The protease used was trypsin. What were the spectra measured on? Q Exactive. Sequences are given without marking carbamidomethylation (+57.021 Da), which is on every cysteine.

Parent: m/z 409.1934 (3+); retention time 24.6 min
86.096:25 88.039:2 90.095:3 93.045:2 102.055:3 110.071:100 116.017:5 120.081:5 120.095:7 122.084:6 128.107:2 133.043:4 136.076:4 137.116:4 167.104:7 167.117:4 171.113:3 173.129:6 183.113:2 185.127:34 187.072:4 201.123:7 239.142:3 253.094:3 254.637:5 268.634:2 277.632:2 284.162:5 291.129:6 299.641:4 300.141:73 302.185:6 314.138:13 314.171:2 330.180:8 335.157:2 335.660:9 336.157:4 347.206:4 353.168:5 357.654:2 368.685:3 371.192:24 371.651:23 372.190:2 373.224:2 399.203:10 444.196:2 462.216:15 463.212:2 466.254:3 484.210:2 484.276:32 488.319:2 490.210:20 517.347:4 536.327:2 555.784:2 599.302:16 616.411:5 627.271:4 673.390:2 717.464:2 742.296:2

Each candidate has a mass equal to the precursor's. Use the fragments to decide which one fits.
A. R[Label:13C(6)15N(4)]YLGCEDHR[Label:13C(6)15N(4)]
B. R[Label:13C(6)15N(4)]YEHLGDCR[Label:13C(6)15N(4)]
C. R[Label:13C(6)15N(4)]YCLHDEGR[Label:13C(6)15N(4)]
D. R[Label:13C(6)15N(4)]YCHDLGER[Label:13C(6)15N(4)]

Which one? D, R[Label:13C(6)15N(4)]YCHDLGER[Label:13C(6)15N(4)].

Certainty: 99%
Explained peaks: 86.096 imm. L/I, 88.039 imm. D, 102.055 imm. E, 110.071 imm. H, 133.043 imm. C(cam), 136.076 imm. Y, 167.117 y_1-H2O, 171.113 internal LG, 185.127 y_1, 187.072 internal GE, 253.094 internal HD, 302.185 a_2, 314.138 b_4++, 314.171 y_2, 330.180 b_2, 368.685 y_6++, 371.192 y_3, 371.651 b_5++, 462.216 a_3, 484.276 y_4, 490.210 b_3, 599.302 y_5, 627.271 b_4, 742.296 b_5